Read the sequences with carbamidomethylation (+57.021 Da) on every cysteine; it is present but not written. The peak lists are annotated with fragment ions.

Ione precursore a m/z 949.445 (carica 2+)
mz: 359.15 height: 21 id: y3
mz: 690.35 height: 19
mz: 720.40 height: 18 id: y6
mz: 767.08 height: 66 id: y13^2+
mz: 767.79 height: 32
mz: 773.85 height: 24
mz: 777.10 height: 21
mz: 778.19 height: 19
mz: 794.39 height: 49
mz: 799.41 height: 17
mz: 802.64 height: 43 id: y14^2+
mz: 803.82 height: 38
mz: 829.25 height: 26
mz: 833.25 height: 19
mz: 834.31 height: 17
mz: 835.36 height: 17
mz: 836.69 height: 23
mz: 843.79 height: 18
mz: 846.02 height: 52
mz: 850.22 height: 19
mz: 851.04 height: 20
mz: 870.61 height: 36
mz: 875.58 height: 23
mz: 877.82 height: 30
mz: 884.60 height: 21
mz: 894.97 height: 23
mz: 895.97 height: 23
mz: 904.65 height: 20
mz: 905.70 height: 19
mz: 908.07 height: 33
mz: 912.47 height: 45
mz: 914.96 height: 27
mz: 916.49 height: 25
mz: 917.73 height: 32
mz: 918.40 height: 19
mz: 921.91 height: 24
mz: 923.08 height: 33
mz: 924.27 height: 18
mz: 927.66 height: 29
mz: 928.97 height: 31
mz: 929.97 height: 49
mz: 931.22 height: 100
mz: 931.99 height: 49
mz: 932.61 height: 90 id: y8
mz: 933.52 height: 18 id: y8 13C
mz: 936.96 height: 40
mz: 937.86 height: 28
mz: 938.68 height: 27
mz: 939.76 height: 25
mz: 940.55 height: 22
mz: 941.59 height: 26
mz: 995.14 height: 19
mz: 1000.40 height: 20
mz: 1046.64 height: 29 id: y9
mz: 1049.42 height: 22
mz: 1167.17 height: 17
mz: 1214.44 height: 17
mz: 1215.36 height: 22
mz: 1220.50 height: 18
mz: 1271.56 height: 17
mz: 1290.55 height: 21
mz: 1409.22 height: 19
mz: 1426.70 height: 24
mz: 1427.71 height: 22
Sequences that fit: {"FFAPEEMNVLETMPSR": 0.99}
Explained intensity: 16%
Backbone bonds with an ion: 6 of 15
Taxon: Ceratopteris richardii
Measured neutral mass: 1896.875 Da
Residues the ladder does not order: P4-M7, V9-L10, E11-M13, P14-R16

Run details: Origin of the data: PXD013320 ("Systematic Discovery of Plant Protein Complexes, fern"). Organism(s): Ceratopteris richardii. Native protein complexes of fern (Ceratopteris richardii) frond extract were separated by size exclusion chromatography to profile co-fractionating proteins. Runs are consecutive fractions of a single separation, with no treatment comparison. Experimental condition: run type: fraction series; material: frond extract; extract: native extract, size exclusion chromatography. Proteins were proteolysed with trypsin. The instrument used was Orbitrap Fusion. Fragment masses are of low resolution, good to about 0.5 m/z.